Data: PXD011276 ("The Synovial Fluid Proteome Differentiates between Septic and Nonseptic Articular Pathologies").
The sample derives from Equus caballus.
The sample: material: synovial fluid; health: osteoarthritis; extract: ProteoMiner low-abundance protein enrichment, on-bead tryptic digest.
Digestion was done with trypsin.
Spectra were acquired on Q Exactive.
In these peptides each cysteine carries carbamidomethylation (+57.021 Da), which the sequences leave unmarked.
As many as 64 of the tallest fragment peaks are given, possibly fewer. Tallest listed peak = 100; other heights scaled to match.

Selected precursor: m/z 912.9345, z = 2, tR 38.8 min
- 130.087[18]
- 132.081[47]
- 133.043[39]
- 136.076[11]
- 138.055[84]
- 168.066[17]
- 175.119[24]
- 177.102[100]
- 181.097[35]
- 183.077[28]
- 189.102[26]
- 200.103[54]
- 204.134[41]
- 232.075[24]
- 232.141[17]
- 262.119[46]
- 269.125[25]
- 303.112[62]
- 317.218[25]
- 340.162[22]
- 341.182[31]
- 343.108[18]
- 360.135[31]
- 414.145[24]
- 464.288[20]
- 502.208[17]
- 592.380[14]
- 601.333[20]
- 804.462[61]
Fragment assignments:
204.134  y2 +GK
317.218  y3 +L
464.288  y4 +F
592.380  y5 +K
804.462  y7 +PD
200.103  b2 +AQ
360.135  b3 +C
502.208  b5 +AA
130.087  y1-NH3
183.077  b2-NH3
343.108  b3-NH3
414.145  b4-NH3
303.112  CAA internal
341.182  PDK internal
601.333  PDKFL internal
133.043  immonium C(cam)
Rank 1: AQCAAFQEDPDKFLGK
Match confidence: very high, 99%
Modified residues: only the fixed ones; Molecular formula: C80H121N21O26S; Monoisotopic mass: 1823.8512 Da; Intensity explained: 51%; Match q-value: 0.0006; Observed mass: 1823.854 Da; Specificity: one end was not made by the enzyme; Stretches of unproven order: A1-Q2, F6-D9, P10-D11, G15-K16